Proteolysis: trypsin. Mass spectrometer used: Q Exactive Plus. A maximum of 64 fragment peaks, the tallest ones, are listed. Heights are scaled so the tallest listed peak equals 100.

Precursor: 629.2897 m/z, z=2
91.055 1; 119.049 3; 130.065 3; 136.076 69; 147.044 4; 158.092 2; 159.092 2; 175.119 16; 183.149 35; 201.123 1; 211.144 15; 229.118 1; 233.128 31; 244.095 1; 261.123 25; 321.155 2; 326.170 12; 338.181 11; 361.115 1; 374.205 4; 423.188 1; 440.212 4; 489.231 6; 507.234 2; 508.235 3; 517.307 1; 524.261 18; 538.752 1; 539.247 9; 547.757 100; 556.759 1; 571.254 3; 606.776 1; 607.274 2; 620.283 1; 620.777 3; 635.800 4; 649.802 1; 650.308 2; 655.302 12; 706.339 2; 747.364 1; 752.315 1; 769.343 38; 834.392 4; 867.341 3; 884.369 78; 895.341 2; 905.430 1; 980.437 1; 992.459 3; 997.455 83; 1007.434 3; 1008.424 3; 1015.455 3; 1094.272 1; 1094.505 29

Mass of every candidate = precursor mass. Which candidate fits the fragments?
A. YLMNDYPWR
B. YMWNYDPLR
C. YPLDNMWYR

It's C: YPLDNMWYR. Matching b and y ions: 3 for A, 3 for B and 12 for C.

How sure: secure, 99%
What each peak is: 175.119 (y1 +R); 338.181 (y2 +Y); 524.261 (y3 +W); 655.302 (y4 +M); 769.343 (y5 +N); 884.369 (y6 +D); 997.455 (y7 +L); 1094.505 (y8 +P); 547.757 (y8^2); 261.123 (b2 +YP); 374.205 (b3 +L); 489.231 (b4 +D); 158.092 (y1-17); 321.155 (y2-17); 507.234 (y3-17); 752.315 (y5-17); 867.341 (y6-17); 980.437 (y7-17); 538.752 (y8-18^2); 539.247 (y8-17^2); 233.128 (a2); 620.283 (prec-18^2); 620.777 (prec-17^2); 183.149 (int(PL-28)); 201.123 (int(LD-28)); 211.144 (int(PL)); 229.118 (int(LD)); 326.170 (int(PLD)); 361.115 (int(DNM)); 440.212 (int(PLDN)); 571.254 (int(PLDNM)); 136.076 (Imm-Y); 159.092 (Imm-W)